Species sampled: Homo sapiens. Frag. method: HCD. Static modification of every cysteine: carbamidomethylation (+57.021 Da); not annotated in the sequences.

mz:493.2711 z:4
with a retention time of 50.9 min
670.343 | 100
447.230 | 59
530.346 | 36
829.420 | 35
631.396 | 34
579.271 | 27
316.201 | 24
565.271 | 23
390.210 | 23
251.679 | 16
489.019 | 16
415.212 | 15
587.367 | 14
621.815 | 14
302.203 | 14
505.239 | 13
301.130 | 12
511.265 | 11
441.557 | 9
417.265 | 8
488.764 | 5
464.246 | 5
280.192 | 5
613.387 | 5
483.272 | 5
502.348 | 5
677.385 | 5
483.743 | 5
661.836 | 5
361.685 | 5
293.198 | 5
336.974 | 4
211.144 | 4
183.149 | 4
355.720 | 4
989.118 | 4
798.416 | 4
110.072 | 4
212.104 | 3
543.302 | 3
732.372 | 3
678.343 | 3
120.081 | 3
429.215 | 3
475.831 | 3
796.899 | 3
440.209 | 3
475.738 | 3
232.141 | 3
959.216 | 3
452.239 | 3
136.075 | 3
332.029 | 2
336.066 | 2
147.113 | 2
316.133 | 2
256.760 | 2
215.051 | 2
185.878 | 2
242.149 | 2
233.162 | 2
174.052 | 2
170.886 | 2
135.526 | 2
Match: IRFLTPIYHPNIDSAGR
Est. probability: 99%
Alternatives: nothing close
Explained intensity: 74%
Cleavages seen: 11 of 16
Measured neutral mass: 1969.055 Da
Order not shown by the fragments: I1-F3, N11-I12, S14-A15, G16-R17
Matched peaks:
670.343 | 100 = y12++
447.230 | 59 = y12+++
530.346 | 36 = b4
829.420 | 35 = y8
631.396 | 34 = b5
579.271 | 27 = unknown
316.201 | 24 = b5++
565.271 | 23 = y10++
390.210 | 23 = y4
251.679 | 16 = unknown
489.019 | 16 = precursor-NH3++++
415.212 | 15 = y8++
587.367 | 14 = unknown
621.815 | 14 = y11++
302.203 | 14 = unknown
505.239 | 13 = y5
301.130 | 12 = int YH
511.265 | 11 = int PIYH
441.557 | 9 = unknown
417.265 | 8 = b3
488.764 | 5 = precursor-H2O++++
464.246 | 5 = unknown
280.192 | 5 = unknown
613.387 | 5 = b5-H2O
483.272 | 5 = unknown
502.348 | 5 = a4
677.385 | 5 = unknown
483.743 | 5 = y9++
661.836 | 5 = y12-NH3++
361.685 | 5 = unknown
293.198 | 5 = unknown
336.974 | 4 = unknown
211.144 | 4 = int PI
183.149 | 4 = int PI-CO
355.720 | 4 = b6-H2O++
989.118 | 4 = unknown
798.416 | 4 = unknown
110.072 | 4 = H immonium
212.104 | 3 = int PN
543.302 | 3 = unknown
732.372 | 3 = y7
678.343 | 3 = unknown
120.081 | 3 = F immonium
429.215 | 3 = unknown
475.831 | 3 = unknown
796.899 | 3 = unknown
440.209 | 3 = unknown
475.738 | 3 = unknown
232.141 | 3 = y2
959.216 | 3 = unknown
452.239 | 3 = unknown
136.075 | 3 = Y immonium
332.029 | 2 = unknown
336.066 | 2 = unknown
147.113 | 2 = unknown
316.133 | 2 = unknown
256.760 | 2 = unknown
215.051 | 2 = unknown
185.878 | 2 = unknown
242.149 | 2 = unknown
233.162 | 2 = unknown
174.052 | 2 = unknown
170.886 | 2 = unknown
135.526 | 2 = unknown